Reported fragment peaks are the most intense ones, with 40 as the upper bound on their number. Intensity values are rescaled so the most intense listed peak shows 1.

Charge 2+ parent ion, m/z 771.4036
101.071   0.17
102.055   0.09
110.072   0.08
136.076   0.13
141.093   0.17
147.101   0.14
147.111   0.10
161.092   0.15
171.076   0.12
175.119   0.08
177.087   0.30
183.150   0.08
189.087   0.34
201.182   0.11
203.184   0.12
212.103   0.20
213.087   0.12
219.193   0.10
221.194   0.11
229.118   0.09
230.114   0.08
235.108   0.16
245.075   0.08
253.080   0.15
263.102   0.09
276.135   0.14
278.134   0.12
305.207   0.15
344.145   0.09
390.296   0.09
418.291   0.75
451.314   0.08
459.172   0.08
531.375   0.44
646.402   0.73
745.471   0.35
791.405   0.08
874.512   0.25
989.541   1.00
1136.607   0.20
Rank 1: [iTRAQ8plex]-LIDVEDFQTSA
How sure: high
Other contenders: none close
Modifications: an iTRAQ 8-plex tag on the N-terminus; Formula: C61[13C]7H108N15[15N]O24; Theoretical neutral mass: 1540.7928 Da; Precursor mass error: -0.1 ppm; Matched intensity: 77%; Backbone bonds with an ion: 9 of 10; Protein match: Fibronectin type-III domain-containing protein (C7M84_009145, A0A3R7PHX2); Residues: 1894-1904; Measured neutral mass: 1540.793 Da; Specificity: one end was not made by the enzyme
Assignments: imm Q = 101.071 | imm E = 102.055 | internal-TS-CO = 161.092 | internal-TS-H2O = 171.076 | y2 = 177.087 | internal-TS = 189.087 | internal-QT-H2O = 212.103 | internal-ID = 229.118 | internal-QT = 230.114 | internal-DF-CO = 235.108 | internal-ED = 245.075 | internal-DF = 263.102 | internal-FQ = 276.135 | y3 = 278.134 | internal-DVE = 344.145 | a1 = 390.296 | b1 = 418.291 | internal-DVED = 459.172 | b2 = 531.375 | b3 = 646.402 | b4 = 745.471 | b5 = 874.512 | b6 = 989.541 | b7 = 1136.607

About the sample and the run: Biological source: Penaeus vannamei. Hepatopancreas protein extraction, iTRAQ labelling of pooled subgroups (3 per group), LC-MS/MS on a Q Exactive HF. The sample: material: hepatopancreas; treatment: white spot syndrome virus infection; time: 12 h post infection. Digestion enzyme: trypsin. The instrument was Q Exactive HF.